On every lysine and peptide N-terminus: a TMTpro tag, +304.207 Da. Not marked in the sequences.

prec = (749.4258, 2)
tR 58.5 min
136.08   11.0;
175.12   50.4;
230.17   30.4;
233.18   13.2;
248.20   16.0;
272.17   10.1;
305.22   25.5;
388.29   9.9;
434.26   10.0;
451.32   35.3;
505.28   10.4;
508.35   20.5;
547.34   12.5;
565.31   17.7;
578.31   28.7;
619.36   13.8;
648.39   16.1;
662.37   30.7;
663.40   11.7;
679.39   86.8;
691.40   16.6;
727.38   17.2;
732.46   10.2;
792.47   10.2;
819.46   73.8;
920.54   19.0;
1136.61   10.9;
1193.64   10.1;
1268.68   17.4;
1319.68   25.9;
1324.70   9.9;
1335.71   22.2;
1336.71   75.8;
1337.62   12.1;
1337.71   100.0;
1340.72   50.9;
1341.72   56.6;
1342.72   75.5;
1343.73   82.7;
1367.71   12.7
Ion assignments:
175.12 y1
679.39 y6
920.54 y8
1136.61 y10
578.31 b3
691.40 b4
819.46 b5
565.31 y5-17
662.37 y6-17
663.40 a4
505.28 int PPPVN
305.22 cleaved tag
Best match: GSEIQPPPVNR
Estimated confidence: 99%
PTMs: only the fixed ones
Molecular formula: C59[13C]7H109N17[15N]2O20
Theoretical neutral mass: 1496.8272 Da
Precursor error: +6.6 ppm
Bond coverage: 5 of 10
From protein: GRB2-associated-binding protein 2 (Gab2, Q9Z1S8)
Position in protein: 494-504
Taxon: Mus musculus
Order not shown by the fragments: S2-E3, P6-N10

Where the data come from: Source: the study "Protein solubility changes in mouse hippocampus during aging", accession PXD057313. The sample under study is from Mus musculus. Hippocampal tissue fractions run on short gels, in-gel trypsin digestion, TMT18-plex labelling, pooled, basic pH RP fractionation, nano C18 90 min gradient LC-MS/MS on Orbitrap Exploris 480, data-dependent HCD. Conditions of this sample: run type: fraction series; material: hippocampus; fraction: 27. Digestion enzyme: trypsin. Acquired on Orbitrap Exploris 480 with HCD.